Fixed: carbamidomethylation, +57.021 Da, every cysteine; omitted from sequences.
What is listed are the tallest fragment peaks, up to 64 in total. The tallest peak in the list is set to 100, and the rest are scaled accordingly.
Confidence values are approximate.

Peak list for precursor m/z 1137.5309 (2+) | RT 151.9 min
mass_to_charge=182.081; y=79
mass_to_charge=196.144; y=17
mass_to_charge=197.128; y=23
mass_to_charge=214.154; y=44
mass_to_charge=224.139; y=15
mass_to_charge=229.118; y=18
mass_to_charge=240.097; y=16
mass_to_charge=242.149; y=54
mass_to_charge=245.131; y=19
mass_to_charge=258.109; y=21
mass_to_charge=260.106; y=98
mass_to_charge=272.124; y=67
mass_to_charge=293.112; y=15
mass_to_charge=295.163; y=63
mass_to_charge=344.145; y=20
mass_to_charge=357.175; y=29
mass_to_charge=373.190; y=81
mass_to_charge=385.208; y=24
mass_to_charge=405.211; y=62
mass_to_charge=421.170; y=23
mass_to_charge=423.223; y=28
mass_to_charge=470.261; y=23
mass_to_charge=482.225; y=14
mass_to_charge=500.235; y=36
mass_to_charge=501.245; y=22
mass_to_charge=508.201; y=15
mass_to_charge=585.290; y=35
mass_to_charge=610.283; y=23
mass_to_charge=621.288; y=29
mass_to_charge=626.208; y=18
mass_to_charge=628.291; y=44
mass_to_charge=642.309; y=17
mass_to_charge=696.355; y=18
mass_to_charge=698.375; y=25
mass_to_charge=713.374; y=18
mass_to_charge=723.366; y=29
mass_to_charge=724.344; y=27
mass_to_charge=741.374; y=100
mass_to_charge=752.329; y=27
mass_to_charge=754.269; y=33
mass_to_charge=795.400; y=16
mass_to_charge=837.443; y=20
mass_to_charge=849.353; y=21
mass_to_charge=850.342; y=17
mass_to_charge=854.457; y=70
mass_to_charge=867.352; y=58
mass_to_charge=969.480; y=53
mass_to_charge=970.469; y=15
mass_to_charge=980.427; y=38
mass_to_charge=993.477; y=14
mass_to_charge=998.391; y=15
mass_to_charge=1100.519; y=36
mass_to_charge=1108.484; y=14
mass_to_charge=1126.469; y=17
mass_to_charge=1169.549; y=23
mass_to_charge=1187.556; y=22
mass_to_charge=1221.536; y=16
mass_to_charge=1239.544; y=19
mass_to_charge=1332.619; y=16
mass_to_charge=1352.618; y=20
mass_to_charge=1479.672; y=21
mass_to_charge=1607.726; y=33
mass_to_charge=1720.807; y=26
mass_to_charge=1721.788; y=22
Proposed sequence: GVDLDQLLDMSYEQLMQLY
Chance of being right: 99%
PTMs: none
Mass error: -5.4 ppm
Backbone bonds with an ion: 15 of 18
Precursor neutral mass: 2273.047 Da
Residues the ladder does not order: G1-D3, Y12-E13
Annotation:
182.08  y1
214.15  int QL-CO
229.12  int DL
240.10  int EQ-H2O
242.15  int QL
245.13  int LM
258.11  int EQ
260.11  int MQ
272.12  b3
293.11  int YE
295.16  y2
344.15  int DLD
357.18  int LDQ
373.19  int QLM
385.21  b4
405.21  y3-H2O
421.17  int YEQ
423.22  y3
470.26  int LDQL
482.23  b5-H2O
500.24  b5
501.25  int QLMQ
508.20  int SYEQ
610.28  b6-H2O
628.29  b6
723.37  b7-H2O
724.34  b7-NH3
741.37  b7
795.40  y6
837.44  b8-NH3
854.46  b8
969.48  b9
1100.52  b10
1169.55  b11-H2O
1187.56  b11
1332.62  b12-H2O
1479.67  b13
1607.73  b14
1720.81  b15

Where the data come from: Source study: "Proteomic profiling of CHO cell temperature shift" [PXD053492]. The sample was obtained from Cricetulus griseus. Conditions of this sample: strain: CHO-K1 (monoclonal antibody producing); material: cells; medium: SFM-II; treatment: temperature shift to 31 °C. The protease used was trypsin. Setup: Orbitrap Eclipse, HCD.